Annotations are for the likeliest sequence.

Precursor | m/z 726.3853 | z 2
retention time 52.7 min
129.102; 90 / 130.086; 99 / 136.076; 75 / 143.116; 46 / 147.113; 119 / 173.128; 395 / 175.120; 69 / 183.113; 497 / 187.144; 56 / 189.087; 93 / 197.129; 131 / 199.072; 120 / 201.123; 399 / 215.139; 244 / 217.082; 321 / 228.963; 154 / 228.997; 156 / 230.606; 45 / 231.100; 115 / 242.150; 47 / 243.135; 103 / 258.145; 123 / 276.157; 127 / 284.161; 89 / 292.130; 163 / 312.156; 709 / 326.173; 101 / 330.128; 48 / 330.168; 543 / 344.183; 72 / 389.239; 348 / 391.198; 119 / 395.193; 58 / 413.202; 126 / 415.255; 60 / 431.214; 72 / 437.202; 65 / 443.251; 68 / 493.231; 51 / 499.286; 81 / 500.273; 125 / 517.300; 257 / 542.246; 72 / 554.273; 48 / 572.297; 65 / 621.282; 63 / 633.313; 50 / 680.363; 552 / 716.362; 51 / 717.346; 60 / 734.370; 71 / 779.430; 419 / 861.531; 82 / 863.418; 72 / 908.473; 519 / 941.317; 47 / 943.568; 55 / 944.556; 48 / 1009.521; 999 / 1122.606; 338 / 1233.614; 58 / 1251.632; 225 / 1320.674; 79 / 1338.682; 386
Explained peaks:
y1-H2O 129.102
y1-NH3 130.086
immonium Y 136.076
y1 147.113
a2 173.128
b2-H2O 183.113
int. LT-CO 187.144
int. SE-CO 189.087
int. LT-H2O 197.129
int. SE-H2O 199.072
b2 201.123
int. LT 215.139
int. SE 217.082
int. TE 231.100
int. QL 242.150
int. EL 243.135
y2-H2O 258.145
y2 276.157
int. YQ 292.130
b3-H2O 312.156
int. ELT-H2O 326.173
b3 330.168
int. ELT 344.183
y3 389.239
int. VYQ 391.198
a4 415.255
int. SELT 431.214
b4 443.251
int. TEVY 493.231
y4-H2O 499.286
y4-NH3 500.273
y4 517.300
y5 680.363
y6 779.430
y7 908.473
y8 1009.521
y9 1122.606
y11-H2O 1320.674
y11 1338.682
Plausible peptides:
* ISELTEVYQLEK (high)
Mods: none
Chemical formula: C65H106N14O23
Calculated monoisotopic mass: 1450.7555 Da
Bonds covered: 11 of 11
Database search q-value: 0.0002

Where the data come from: Sample conditions: organism: Metallosphaera javensis; material: whole cells; treatment: none (host monoculture). Proteolysis was carried out with trypsin. Mass spectrometer Orbitrap Exploris 480, fragmentation HCD.